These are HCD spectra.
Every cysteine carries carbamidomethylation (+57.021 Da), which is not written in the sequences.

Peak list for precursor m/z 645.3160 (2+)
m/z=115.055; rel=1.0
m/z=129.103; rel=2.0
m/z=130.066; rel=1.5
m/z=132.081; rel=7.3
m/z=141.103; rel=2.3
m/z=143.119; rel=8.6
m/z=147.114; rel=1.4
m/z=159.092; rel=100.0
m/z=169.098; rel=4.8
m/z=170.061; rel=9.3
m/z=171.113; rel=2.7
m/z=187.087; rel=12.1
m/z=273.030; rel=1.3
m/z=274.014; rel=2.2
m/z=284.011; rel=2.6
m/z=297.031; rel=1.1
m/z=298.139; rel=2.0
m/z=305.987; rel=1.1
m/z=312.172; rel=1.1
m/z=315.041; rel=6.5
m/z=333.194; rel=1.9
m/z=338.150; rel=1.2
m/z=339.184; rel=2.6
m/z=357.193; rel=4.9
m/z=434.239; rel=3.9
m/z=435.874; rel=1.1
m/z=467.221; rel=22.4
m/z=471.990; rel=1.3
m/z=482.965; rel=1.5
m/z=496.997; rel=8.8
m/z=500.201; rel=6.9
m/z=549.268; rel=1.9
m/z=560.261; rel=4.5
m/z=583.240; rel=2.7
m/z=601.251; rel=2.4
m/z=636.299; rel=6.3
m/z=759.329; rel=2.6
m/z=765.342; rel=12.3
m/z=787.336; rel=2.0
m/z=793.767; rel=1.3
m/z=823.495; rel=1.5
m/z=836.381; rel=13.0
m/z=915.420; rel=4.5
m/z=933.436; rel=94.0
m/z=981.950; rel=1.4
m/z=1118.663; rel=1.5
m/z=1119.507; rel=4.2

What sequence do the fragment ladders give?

Precursor m/z 645.3160 at 2+ works out to 1288.617 Da neutral mass.

y-ion series, C-terminus onward, starting at 19.018 (water plus a proton):
y1 147.114: +128.096 = K
y2 333.194: +186.080 = W
y3 434.239: +101.045 = T
y4 549.268: +115.029 = D
y5 636.299: +87.031 = S
y6 765.342: +129.043 = E
y7 836.381: +71.039 = A
y8 933.436: +97.055 = P
y9 1119.507: +186.071 = W
Between the last y ion and the whole peptide (MH+): 170.12 = tentatively A + V, or G + L/I, order unknown

Starting from a proton (1.007), the b series reads from the N-terminus:
b2 171.113: +170.106 = tentatively A + V, or G + L/I, order unknown
b3 357.193: +186.080 = W

Together the steps give (170.106 Da)WPAESDTWK, with each open stretch written as its mass.

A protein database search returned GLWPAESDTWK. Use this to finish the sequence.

Gap 170.106 -> GL (170.106)
The peptide's calculated mass is 1288.609 Da.

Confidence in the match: confident, 99%
Ions assigned:
* 147.114 = y1
* 333.194 = y2
* 434.239 = y3
* 549.268 = y4
* 636.299 = y5
* 765.342 = y6
* 836.381 = y7
* 933.436 = y8
* 467.221 = y8++
* 1119.507 = y9
* 560.261 = y9++
* 171.113 = b2
* 357.193 = b3
* 129.103 = y1-H2O
* 915.420 = y8-H2O
* 339.184 = b3-H2O
* 143.119 = a2
* 141.103 = internal PA-CO
* 169.098 = internal PA
* 298.139 = internal PAE
* 500.201 = internal PAESD
* 601.251 = internal PAESDT
* 159.092 = W immonium